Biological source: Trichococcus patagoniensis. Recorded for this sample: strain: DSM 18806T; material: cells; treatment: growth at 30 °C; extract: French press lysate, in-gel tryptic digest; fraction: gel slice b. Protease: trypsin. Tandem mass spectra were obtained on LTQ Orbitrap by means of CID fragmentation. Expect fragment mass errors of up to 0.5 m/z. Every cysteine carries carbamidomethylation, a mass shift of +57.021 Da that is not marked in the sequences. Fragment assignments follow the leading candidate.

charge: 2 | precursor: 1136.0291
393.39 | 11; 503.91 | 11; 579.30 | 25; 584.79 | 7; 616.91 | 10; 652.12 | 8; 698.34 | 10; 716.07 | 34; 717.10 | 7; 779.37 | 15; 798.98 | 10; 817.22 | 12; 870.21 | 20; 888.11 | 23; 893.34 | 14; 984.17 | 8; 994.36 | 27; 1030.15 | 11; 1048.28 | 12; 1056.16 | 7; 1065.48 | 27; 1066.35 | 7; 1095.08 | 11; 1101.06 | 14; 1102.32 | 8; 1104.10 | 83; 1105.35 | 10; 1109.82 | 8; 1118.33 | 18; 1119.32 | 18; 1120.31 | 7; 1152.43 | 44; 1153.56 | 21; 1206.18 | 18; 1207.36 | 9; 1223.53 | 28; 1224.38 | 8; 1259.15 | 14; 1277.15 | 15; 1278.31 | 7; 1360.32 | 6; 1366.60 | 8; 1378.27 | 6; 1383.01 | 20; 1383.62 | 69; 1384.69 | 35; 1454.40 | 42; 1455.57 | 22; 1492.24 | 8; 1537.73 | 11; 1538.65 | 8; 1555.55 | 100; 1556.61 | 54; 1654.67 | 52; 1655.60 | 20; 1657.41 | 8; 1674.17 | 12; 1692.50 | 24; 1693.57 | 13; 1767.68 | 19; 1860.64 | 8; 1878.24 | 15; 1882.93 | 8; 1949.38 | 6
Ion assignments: {"y15": 1555.55, "y13": 1383.62, "y15 isotope": 1556.61, "y16": 1654.67, "y11": 1152.43, "y14": 1454.40, "y13 isotope": 1384.69, "b7": 716.07, "y12": 1223.53, "y9": 994.36, "y10": 1065.48, "y5": 579.30, "b17": 1692.50, "b9": 888.11, "y14 isotope": 1455.57, "y11 isotope": 1153.56, "y16 isotope": 1655.60, "b9-H2O": 870.21, "y17": 1767.68, "b11": 1119.32, "b12": 1206.18, "y7": 779.37, "y8": 893.34, "b17 isotope": 1693.57, "b8": 817.22, "b10": 1048.28, "b5": 503.91, "b10-H2O": 1030.15, "b6": 616.91, "b7-H2O": 698.34, "b12 isotope": 1207.36, "y12 isotope": 1224.38, "b11-NH3": 1102.32, "y13-NH3": 1366.60, "y18": 1882.93, "b19-H2O": 1860.64, "y10 isotope": 1066.35, "b7 isotope": 717.10, "b11 isotope": 1120.31, "b14-H2O": 1360.32, "b14": 1378.27}
Possible peptides: {"GPSM(ox)DIVTACASATNSIGEAFR": "99%"}
Formula: C93H151N27O35S2; Theoretical neutral mass: 2270.0307 Da; Mass error: +5.7 ppm; Cleavages seen: 13 of 21; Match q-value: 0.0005; Protein: 3-oxoacyl-[acyl-carrier-protein] synthase 2 (C8U37_10974, A0A2T5IKG9); Species: Trichococcus patagoniensis; Observed mass: 2270.044 Da; Stretches of unproven order: G1-M4, S16-I17, G18-R22